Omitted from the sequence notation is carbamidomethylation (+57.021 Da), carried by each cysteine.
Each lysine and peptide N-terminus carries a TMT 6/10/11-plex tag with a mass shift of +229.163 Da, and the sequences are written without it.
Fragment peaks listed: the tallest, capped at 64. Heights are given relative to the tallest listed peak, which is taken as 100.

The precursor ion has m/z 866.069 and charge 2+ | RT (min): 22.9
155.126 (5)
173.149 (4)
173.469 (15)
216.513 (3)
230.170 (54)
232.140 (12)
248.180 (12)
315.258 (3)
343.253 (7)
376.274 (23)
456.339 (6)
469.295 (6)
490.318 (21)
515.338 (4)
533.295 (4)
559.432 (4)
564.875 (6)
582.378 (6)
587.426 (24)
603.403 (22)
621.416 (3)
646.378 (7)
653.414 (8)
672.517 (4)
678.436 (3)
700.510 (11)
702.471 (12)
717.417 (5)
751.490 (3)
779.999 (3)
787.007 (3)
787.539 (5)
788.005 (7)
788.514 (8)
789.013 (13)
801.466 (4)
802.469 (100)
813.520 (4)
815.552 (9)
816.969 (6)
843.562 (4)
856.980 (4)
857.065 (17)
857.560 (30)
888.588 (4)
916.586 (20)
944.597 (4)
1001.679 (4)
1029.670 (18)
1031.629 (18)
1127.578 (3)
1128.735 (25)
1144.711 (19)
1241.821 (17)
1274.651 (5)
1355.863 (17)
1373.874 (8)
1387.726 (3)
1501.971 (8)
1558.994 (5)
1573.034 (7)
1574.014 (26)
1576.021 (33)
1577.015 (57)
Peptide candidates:
* KLSEIVLNK (confidence 0.99)
Mods: only the fixed ones
Elemental formula: C71[13C]12H146N15[15N]3O20
Theoretical neutral mass: 1730.1274 Da
Explained intensity: 49%
Cleavages seen: 8 of 8
Taxon: Chaetomium thermophilum
Peak assignments:
- y1+, 376.27
- y2+, 490.32
- y3+, 603.40
- y4+, 702.47
- y5+, 815.55
- y6+, 944.60
- y7+, 1031.63
- y8+, 1144.71
- b1+, 587.43
- b2+, 700.51
- b3+, 787.54
- b4+, 916.59
- b5+, 1029.67
- b5++, 515.34
- b6+, 1128.74
- b6++, 564.88
- b7+, 1241.82
- b7++, 621.42
- b8+, 1355.86
- b8++, 678.44
- a1+, 559.43
- a2+, 672.52
- a4+, 888.59
- a5+, 1001.68
- p-H2O++, 857.07
- p-NH3++, 857.56
- cleaved tag, 230.17

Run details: Species: Thermochaetoides thermophila. Mycelium ground in liquid nitrogen, phenol extraction, trypsin digestion, TMT-10plex labelling, high-pH reversed-phase fractionation; HILIC glycopeptide enrichment with PNGase F deglycosylation; nanoLC-MS/MS data-dependent acquisition on Orbitrap. For digestion, trypsin was used. Mass spectrometer Q Exactive Plus, fragmentation HCD.